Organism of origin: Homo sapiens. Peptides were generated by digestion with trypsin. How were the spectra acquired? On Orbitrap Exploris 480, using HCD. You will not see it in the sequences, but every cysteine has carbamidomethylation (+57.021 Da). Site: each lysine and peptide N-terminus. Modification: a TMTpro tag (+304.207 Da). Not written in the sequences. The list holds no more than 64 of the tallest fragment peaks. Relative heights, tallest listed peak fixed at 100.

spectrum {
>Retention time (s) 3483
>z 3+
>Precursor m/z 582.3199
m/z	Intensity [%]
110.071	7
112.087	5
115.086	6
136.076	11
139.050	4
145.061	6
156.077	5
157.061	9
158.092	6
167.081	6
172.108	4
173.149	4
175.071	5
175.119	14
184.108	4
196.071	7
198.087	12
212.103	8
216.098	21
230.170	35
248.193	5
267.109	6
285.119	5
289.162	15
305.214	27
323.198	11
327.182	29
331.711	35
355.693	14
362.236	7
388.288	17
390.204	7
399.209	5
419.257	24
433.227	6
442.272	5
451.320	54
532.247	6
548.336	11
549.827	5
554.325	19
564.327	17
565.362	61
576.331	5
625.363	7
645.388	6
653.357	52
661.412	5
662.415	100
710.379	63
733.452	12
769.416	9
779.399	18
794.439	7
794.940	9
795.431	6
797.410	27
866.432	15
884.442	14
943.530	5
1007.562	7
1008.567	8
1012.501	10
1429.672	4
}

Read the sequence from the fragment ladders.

Precursor (3+) at m/z 582.3199: neutral mass 1743.938 Da.

y series, C-terminal residue first, counted from water plus a proton (19.018):
y1 451.320: +432.302 = K(+304.21)
y2 565.362: +114.042 = N
y3 662.415: +97.053 = P
y4 733.452: +71.037 = A
Delta mass, final y ion to intact peptide (MH+): 1011.49 = a stretch of undetermined residues

b ladder, starting at 1.007 for a proton, read from the N-terminus:
b1 362.236: +361.229 = G with the terminal +304.21
b2 419.257: +57.021 = G
b4 653.357: +234.100 = a gap that could be A + Y, or F + S, or H + P
b5 710.379: +57.022 = G
b6 797.410: +87.031 = S
b7 884.442: +87.032 = S
b8 1012.501: +128.059 = Q

Together the steps give GG{234.100}GSSQAPNK, with each open stretch written as its mass.

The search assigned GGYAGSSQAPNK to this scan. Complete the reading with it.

The gap of 234.100 is YA, calculated 234.100.
Calculated mass 1743.940 Da; observed 1743.938 Da.

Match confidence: 99%
Fragment assignments: 451.320 (y1) | 565.362 (y2) | 662.415 (y3) | 331.711 (y3++) | 733.452 (y4) | 362.236 (b1) | 419.257 (b2) | 653.357 (b4) | 710.379 (b5) | 797.410 (b6) | 884.442 (b7) | 1012.501 (b8) | 548.336 (y2-NH3) | 645.388 (y3-NH3) | 323.198 (y3-NH3++) | 779.399 (b6-H2O) | 866.432 (b7-H2O) | 554.325 (a3) | 625.363 (a4) | 769.416 (a6) | 145.061 (internal-GS) | 157.061 (internal-SS-H2O) | 175.071 (internal-SS) | 184.108 (internal-PN-CO) | 198.087 (internal-SQ-H2O) | 212.103 (internal-PN) | 216.098 (internal-SQ) | 136.076 (immonium Y) | 305.214 (whole tag)